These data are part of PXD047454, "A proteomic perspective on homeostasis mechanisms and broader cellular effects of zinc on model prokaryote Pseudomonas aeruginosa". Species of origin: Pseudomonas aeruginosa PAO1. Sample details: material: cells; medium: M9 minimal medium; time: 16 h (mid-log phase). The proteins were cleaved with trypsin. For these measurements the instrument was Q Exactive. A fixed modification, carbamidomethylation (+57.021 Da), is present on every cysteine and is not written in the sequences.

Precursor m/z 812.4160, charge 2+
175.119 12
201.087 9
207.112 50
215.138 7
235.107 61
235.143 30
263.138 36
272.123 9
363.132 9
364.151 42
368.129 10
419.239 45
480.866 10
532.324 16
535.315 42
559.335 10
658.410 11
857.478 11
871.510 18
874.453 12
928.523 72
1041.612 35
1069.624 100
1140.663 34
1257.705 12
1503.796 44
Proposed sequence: GYM[Oxidation]SQLGPIEIPFR
Reliability: firm
Molecular formula: C74H114N18O21S
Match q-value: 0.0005
From protein: Chorismate synthase (aroC, Q9I344)
Organism: Pseudomonas aeruginosa
Precursor neutral mass: 1622.817 Da
Order taken from the database: G1-M3, S4-Q5, P8-E10, P12-F13
Annotation: 928.523: y8, 419.239: y3, 1041.612: y9, 871.510: y7, 532.324: y4, 175.119: y1, 368.129: b3, 363.132: internal M[Oxidation]SQ